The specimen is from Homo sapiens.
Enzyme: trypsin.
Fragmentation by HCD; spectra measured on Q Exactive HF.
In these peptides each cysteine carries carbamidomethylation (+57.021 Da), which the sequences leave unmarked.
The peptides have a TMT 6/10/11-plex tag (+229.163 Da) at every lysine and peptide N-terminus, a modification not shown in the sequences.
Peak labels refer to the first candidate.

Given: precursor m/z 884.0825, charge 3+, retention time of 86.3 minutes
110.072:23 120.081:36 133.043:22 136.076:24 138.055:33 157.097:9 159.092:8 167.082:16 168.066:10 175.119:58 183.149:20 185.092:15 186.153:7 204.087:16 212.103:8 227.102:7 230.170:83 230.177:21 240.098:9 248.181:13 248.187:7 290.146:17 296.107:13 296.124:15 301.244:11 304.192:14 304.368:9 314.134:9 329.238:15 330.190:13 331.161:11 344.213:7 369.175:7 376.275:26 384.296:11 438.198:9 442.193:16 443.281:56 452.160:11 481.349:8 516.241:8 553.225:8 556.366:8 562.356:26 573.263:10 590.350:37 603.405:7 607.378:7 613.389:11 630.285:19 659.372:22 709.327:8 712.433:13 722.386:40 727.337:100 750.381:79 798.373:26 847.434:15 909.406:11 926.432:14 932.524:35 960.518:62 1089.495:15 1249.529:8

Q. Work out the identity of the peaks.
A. y1 = 175.119; y2 = 290.146; y4 = 516.241; y5 = 573.263; y6 = 630.285; y7 = 727.337; y8 = 798.373; y9 = 926.432; y10 = 1089.495; y11 = 1249.529; b1 = 329.238; b2 = 443.281; b3 = 590.350; b4 = 750.381; b5 = 847.434; b6 = 960.518; y7-H2O = 709.327; y9-NH3 = 909.406; a1 = 301.244; a3 = 562.356; a4 = 722.386; a6 = 932.524; PS-CO internal = 157.097; PS-H2O internal = 167.082; PS internal = 185.092; PGG internal = 212.103; PE internal = 227.102; PSE-H2O internal = 296.124; PSE internal = 314.134; PGGPE internal = 438.198; PSEQ internal = 442.193; QCY internal = 452.160; PGGPED internal = 553.225; imm(F) = 120.081; imm(C(cam)) = 133.043; imm(Y) = 136.076; tag ion = 230.170

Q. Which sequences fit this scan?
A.
1) VNFCPLPSEQCYQAPGGPEDR - 0.99

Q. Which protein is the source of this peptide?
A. Thyroid receptor-interacting protein 6 (TRIP6, Q15654), residues 44 to 64.

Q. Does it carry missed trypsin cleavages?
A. No missed sites.

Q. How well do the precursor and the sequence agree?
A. We calculate m/z 884.0791, so the error is +3.8 ppm.

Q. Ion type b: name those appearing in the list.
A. b1, b2, b3, b4, b5 and b6.